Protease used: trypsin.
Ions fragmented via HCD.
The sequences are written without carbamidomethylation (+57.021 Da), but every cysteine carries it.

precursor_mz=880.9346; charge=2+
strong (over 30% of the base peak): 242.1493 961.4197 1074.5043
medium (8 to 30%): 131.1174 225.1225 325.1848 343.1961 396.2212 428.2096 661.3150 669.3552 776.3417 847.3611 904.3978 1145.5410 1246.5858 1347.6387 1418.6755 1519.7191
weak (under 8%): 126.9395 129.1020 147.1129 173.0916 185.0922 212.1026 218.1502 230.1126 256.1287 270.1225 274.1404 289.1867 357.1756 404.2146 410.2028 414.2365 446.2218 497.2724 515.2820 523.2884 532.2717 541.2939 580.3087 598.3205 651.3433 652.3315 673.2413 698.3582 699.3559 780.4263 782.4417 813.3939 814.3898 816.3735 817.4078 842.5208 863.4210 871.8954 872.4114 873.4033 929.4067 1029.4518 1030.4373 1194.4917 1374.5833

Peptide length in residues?
18 residues in total.

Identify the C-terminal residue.
K (lysine).

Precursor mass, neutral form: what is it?
Computed: 1759.855 Da. Method: (m/z − 1.00728) × 2.

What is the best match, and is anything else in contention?
LQTATTAIGGADEQDAAK, almost certain

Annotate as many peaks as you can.
y(10)+	961.4197
y(11)+	1074.5043
b(2)+	242.1493
y(12)+	1145.5410
y(13)+	1246.5858
y(9)+	904.3978
y(14)+	1347.6387
y(16)+	1519.7191
b(3)+	343.1961
y(6)+	661.3150
y(15)+	1418.6755
y(7)+	776.3417
b(3)-H2O+	325.1848
b(2)-NH3+	225.1225
b(7)-H2O+	669.3552
b(4)-H2O+	396.2212
y(1)-H2O+	129.1020
y(5)+	532.2717
int. QT	230.1126
int. TAT-H2O	256.1287
y(1)+	147.1129
y(4)+	404.2146
y(3)+	289.1867
b(6)-H2O+	598.3205
b(5)-H2O+	497.2724
int. TAT	274.1404
b(4)+	414.2365
b(5)+	515.2820
b(8)-H2O+	782.4417
y(2)+	218.1502
int. QT-H2O	212.1026
int. TA	173.0916

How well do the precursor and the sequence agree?
The m/z should be 880.9367 in theory, so the error is -2.4 ppm.

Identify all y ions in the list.
y1, y2, y3, y4, y5, y6, y7, y9, y10, y11, y12, y13, y14, y15 and y16.

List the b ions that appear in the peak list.
b2, b3, b4 and b5.